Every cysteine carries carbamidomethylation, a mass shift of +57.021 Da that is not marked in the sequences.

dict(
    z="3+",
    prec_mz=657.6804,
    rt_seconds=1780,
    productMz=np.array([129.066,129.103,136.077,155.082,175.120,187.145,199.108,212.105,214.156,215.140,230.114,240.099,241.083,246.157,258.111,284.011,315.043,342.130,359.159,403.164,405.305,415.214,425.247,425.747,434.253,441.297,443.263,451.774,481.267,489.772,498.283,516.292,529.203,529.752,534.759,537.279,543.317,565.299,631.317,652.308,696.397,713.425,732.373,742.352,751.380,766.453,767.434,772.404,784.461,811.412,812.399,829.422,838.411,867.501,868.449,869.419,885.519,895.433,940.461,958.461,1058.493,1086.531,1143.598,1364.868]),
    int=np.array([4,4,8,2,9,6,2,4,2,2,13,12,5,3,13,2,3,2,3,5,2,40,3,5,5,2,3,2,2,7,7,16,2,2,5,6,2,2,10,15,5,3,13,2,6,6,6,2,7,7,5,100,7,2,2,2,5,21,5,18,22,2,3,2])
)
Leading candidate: QLKETLATQEPTDNQVR
Est. probability: 0.99
PTMs: none
Elemental formula: C82H139N25O31
Calculated monoisotopic mass: 1970.0069 Da
Precursor error: +6.3 ppm
Protein match: Rho GTPase-activating protein 7 (DLC1, Q96QB1)
Explained peaks: y1 175.120 | int TL-CO 187.145 | int PT 199.108 | int TQ-H2O 212.105 | a2 214.156 | int TL 215.140 | int TQ 230.114 | int QE-H2O 240.099 | int QE 258.111 | int TQE 359.159 | y7^2+ 415.214 | b8-H2O^2+ 434.253 | b8^2+ 443.263 | b9-H2O^2+ 498.283 | y4 516.292 | y9-H2O^2+ 534.759 | y5 631.317 | b6-NH3 696.397 | b6 713.425 | y6 732.373 | b7-H2O 766.453 | b7-NH3 767.434 | b7 784.461 | y7-H2O 811.412 | y7-NH3 812.399 | y7 829.422 | b8-H2O 867.501 | b8 885.519 | y8-H2O 940.461 | y8 958.461 | y9 1086.531

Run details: Sample origin: Homo sapiens. Fragmentation type: HCD.